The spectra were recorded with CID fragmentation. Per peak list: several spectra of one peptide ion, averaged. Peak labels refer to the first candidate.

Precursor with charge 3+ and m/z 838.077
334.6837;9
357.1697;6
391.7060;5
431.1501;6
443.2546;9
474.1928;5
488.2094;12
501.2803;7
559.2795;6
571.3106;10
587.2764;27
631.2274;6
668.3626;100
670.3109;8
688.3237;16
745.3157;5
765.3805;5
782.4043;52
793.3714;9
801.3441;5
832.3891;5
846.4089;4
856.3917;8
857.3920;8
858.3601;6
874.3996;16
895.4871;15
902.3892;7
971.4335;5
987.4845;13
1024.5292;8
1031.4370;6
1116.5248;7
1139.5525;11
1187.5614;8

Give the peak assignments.
443.2546 [y5], 571.3106 [y7 +AG], 668.3626 [y8 +P], 334.6837 [y8^2], 782.4043 [y9 +N], 391.7060 [y9^2], 895.4871 [y10 +L], 1024.5292 [y11 +E], 1139.5525 [y12 +D], 357.1697 [b4], 488.2094 [b5 +M], 587.2764 [b6 +V], 688.3237 [b7 +T], 874.3996 [b8 +W], 987.4845 [b9 +I], 1116.5248 [b10 +E], 1187.5614 [b11 +A], 765.3805 [y9-NH3], 670.3109 [b7-H2O], 856.3917 [b8-H2O], 559.2795 [a6], 846.4089 [a8], 832.3891 [p-NH3^3], 431.1501 [int. WDE], 857.3920 [b8-H2O isotope]

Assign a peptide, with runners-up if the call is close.
LGDAMVTWIEAWDELNPAGPAAGK, 0.99